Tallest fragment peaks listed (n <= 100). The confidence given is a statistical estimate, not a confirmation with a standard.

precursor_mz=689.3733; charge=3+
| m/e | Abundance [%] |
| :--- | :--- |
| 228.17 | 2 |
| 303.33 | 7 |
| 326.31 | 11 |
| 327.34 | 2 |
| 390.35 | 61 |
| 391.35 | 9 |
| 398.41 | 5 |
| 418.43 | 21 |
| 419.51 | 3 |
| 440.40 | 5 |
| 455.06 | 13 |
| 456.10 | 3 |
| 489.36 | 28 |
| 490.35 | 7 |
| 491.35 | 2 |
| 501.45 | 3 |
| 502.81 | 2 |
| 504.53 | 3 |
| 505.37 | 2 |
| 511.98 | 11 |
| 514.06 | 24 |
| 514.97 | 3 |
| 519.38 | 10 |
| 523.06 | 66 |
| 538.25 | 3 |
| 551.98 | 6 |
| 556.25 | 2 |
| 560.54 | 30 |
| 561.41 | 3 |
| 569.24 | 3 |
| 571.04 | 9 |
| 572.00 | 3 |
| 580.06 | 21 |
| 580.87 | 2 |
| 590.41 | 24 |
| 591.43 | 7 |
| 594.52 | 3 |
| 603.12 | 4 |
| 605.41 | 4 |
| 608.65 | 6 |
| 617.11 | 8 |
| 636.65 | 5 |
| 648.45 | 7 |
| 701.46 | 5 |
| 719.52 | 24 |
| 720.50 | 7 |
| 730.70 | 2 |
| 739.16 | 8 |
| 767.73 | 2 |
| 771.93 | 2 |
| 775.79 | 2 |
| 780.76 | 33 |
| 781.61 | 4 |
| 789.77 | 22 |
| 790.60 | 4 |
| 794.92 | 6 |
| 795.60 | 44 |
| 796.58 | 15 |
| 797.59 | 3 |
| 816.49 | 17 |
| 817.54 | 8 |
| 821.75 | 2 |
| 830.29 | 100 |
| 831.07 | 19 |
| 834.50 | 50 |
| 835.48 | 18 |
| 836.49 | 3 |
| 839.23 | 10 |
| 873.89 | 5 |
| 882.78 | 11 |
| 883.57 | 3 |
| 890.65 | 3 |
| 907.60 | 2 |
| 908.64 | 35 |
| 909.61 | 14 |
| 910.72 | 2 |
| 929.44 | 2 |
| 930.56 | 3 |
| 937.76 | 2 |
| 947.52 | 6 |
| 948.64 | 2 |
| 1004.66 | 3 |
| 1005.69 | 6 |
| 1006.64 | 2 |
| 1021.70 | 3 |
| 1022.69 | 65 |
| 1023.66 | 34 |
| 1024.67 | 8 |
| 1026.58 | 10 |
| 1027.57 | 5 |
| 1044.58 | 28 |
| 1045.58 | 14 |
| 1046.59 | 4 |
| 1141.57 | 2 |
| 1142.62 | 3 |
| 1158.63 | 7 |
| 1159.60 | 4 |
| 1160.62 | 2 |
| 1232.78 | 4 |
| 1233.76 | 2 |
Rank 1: [iTRAQ8plex]-ITFEINPLDETVSQR
Confidence in the match: 99%
Modified residues: an iTRAQ 8-plex tag on the N-terminus | Molecular formula: C84[13C]7H148N23[15N]O30 | Calculated mass: 2065.0998 Da | Precursor mass error: -0.9 ppm | Explained intensity: 82% | Cleavages seen: 12 of 14 | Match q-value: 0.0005 | Measured neutral mass: 2065.098 Da | Order not fixed by the main ion series: F3-E4, Q14-R15
Peaks accounted for: {"y2": 303.33, "y3": 390.35, "y4": 489.36, "y5": 590.41, "y6": 719.52, "y7": 834.50, "y8": 947.52, "y9": 1044.58, "y9²⁺": 523.06, "y10": 1158.63, "y10²⁺": 580.06, "b1": 418.43, "b2": 519.38, "b4": 795.60, "b5": 908.64, "b5²⁺": 455.06, "b6": 1022.69, "b6²⁺": 511.98, "b7²⁺": 560.54, "b8": 1232.78, "b8²⁺": 617.11, "b10²⁺": 739.16, "b11²⁺": 789.77, "b12²⁺": 839.23, "b13²⁺": 882.78, "y8-NH3": 930.56, "y9-H2O": 1026.58, "y9-H2O²⁺": 514.06, "y10-H2O²⁺": 571.04, "b2-H2O": 501.45, "b3-H2O": 648.45, "b5-H2O": 890.65, "b6-H2O": 1004.66, "b6-NH3": 1005.69, "b11-H2O²⁺": 780.76, "b12-H2O²⁺": 830.29, "y3+i": 391.35, "b1+i": 419.51, "y4+i": 490.35, "y5+i": 591.43, "y6+i": 720.50, "b4+i": 796.58, "y7+i": 835.48, "b5+i": 909.61, "y8+i": 948.64, "b6-NH3+i": 1006.64, "b6+i": 1023.66, "y9+i": 1045.58, "y10+i": 1159.60, "b8+i": 1233.76}

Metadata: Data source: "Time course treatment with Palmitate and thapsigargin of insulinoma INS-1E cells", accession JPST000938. Sample from Rattus rattus. Sample details: material: INS-1E insulinoma cells; strain: INS-1E. Digested with trypsin. Fragmentation was carried out by CID, with LTQ Orbitrap Velos as the instrument. Low-resolution MS/MS; allow 0.5 m/z on fragment masses.